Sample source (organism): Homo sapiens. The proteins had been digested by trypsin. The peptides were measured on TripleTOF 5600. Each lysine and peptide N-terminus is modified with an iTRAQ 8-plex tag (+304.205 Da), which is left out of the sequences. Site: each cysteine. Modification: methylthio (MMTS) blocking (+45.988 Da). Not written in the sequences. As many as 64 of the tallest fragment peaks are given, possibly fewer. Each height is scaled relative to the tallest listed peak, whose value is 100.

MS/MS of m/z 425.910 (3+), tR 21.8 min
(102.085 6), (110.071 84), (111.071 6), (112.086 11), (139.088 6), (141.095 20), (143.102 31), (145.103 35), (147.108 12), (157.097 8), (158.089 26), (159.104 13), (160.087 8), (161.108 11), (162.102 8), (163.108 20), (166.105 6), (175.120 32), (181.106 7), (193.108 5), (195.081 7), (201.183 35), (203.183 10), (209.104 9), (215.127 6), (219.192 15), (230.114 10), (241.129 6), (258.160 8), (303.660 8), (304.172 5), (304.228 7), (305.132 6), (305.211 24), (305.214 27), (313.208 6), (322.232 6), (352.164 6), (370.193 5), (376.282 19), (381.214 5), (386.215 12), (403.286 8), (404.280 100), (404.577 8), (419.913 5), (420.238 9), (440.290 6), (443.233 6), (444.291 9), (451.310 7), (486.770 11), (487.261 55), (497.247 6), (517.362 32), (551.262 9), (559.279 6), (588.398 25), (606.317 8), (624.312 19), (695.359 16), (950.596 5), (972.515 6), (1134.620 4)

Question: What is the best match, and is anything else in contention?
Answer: VIAHTQM(+15.99)R 95%

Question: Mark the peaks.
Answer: 110.071 [immonium H], 112.086 [immonium R-NH3], 158.089 [y_1-NH3], 175.120 [y_1], 305.132 [y_2-NH3], 305.211 [whole tag], 376.282 [a_1], 386.215 [y_3-CH4SO], 404.280 [b_1], 404.577 [prec-CH4SO³⁺], 419.913 [prec-H2O³⁺], 420.238 [prec-NH3³⁺], 487.261 [y_4-CH4SO], 517.362 [b_2], 551.262 [y_4], 588.398 [b_3], 695.359 [y_6-CH4SO]

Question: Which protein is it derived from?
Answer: Large ribosomal subunit protein uL3 (RPL3, P39023), residues 162 to 169.

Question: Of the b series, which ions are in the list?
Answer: b1, b2 and b3.

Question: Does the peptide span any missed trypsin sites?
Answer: No missed sites.

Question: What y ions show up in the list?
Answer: y1 and y4.